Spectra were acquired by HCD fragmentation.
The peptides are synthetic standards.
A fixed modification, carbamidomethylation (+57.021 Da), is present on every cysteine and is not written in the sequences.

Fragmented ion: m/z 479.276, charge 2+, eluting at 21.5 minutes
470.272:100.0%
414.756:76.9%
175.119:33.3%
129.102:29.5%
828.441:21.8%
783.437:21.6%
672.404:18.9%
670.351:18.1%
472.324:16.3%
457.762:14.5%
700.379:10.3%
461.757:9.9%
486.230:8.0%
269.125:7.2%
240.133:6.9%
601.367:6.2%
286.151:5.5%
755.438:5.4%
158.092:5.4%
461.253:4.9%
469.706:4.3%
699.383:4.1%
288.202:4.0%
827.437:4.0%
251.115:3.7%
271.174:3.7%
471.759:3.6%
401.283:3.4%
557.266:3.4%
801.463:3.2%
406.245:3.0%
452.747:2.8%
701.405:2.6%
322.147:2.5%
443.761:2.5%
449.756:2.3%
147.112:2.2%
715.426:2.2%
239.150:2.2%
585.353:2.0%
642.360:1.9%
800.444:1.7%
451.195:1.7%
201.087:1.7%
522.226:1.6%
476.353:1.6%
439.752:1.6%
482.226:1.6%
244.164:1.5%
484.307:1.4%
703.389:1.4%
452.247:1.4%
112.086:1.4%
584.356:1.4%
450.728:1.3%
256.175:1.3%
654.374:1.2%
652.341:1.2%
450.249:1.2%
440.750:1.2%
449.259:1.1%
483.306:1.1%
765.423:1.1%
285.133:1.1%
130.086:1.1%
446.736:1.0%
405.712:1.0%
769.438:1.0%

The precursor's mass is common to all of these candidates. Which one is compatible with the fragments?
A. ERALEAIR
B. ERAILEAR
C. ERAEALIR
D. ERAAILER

Pick C, ERAEALIR. Matching b and y ions: 9 for A, 7 for B, 12 for C and 6 for D.

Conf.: near certain
Fragment assignments:
112.09	imm. R-NH3
158.09	y1-NH3
175.12	y1
201.09	int. AE
269.13	b2-NH3
271.17	y2-NH3
286.15	b2
288.20	y2
401.28	y3
406.25	y7-NH3²⁺
414.76	y7²⁺
470.27	parent-H2O²⁺
472.32	y4
486.23	b4
557.27	b5
601.37	y5
642.36	a6
652.34	b6-H2O
670.35	b6
672.40	y6
755.44	a7
765.42	b7-H2O
783.44	b7